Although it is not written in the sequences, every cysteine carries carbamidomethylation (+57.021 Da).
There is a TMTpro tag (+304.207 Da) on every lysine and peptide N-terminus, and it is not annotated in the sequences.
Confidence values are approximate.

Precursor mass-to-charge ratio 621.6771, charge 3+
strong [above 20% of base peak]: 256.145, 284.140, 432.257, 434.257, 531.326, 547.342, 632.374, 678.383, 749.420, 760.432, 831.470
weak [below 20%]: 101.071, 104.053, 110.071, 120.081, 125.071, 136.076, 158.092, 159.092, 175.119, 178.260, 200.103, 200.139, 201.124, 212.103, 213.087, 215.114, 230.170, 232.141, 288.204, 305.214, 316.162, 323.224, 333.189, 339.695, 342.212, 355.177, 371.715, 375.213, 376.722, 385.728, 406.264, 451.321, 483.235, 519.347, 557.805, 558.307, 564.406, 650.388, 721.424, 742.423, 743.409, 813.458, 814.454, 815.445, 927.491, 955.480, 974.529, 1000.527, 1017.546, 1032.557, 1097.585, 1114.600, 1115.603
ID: EIMAPWAQTVVTGR, 0.99
Mods: only the fixed ones | Elemental formula: C77[13C]7H136N20[15N]2O23S | Matched intensity: 84% | Cleavages seen: 13 of 13 | Taxon: Mus musculus | Residues whose order the peaks leave open: none
What each peak is: 175.119 [y1], 232.141 [y2], 333.189 [y3], 432.257 [y4], 531.326 [y5], 632.374 [y6], 760.432 [y7], 831.470 [y8], 1017.546 [y9], 1114.600 [y10], 557.805 [y10++], 434.257 [b1], 547.342 [b2], 678.383 [b3], 749.420 [b4], 1032.557 [b6], 158.092 [y1-NH3], 215.114 [y2-NH3], 316.162 [y3-NH3], 742.423 [y7-H2O], 743.409 [y7-NH3], 371.715 [y7-H2O++], 813.458 [y8-H2O], 1000.527 [y9-NH3], 1097.585 [y10-NH3], 406.264 [a1], 519.347 [a2], 650.388 [a3], 721.424 [a4], 200.103 [internal AQ], 201.124 [internal TV], 256.145 [internal PW-CO], 284.140 [internal PW], 355.177 [internal APW], 483.235 [internal PWAQ], 101.071 [imm. Q], 104.053 [imm. M], 159.092 [imm. W], 305.214 [whole tag], 558.307 [y10++ M+1], 1115.603 [y10 M+1]

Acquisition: The sample was sourced from Mus musculus. Recorded for this sample: material: heart. Protease: trypsin. Spectra were acquired by HCD fragmentation; the instrument was Orbitrap Fusion Lumos.